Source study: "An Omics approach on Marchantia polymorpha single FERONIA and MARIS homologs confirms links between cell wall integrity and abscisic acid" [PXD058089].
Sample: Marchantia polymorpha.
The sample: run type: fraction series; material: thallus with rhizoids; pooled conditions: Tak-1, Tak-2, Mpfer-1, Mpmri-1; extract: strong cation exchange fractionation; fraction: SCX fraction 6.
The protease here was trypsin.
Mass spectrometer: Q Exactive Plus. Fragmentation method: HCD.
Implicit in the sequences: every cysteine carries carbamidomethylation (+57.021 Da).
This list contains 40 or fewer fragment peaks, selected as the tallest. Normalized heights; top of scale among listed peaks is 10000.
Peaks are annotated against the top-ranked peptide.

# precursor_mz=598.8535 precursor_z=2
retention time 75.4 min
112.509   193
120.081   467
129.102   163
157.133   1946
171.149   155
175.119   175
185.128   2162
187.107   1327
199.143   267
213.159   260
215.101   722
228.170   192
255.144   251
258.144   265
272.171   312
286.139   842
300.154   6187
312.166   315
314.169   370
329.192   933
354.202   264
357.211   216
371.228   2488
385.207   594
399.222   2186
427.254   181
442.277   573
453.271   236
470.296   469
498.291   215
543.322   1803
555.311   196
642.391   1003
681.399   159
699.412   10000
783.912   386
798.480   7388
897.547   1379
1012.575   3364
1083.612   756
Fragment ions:
y1 +R	175.119
y2 +P	272.171
y3 +G	329.192
y4 +L	442.277
y5 +T	543.322
y6 +V	642.391
y7 +G	699.412
y8 +V	798.480
y9 +V	897.547
y10 +D	1012.575
y11 +A	1083.612
b2 +LA	185.128
b3 +D	300.154
b4 +V	399.222
b5 +V	498.291
b6 +G	555.311
y2-NH3	255.144
y3-NH3	312.166
y7-H2O	681.399
a2	157.133
a4	371.228
a5	470.296
internal VV-CO	171.149
internal DV-CO	187.107
internal VV	199.143
internal DV	215.101
internal GVT	258.144
internal ADV	286.139
internal DVV	314.169
internal VGVT	357.211
internal ADVV	385.207
Interpretation: LADVVGVTLGPR (very high)
Calculated monoisotopic mass: 1195.6925 Da
Mass error: -0.0 ppm
Intensity explained: 95%
Backbone bonds with an ion: 11 of 11
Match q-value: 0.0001
Measured neutral mass: 1195.692 Da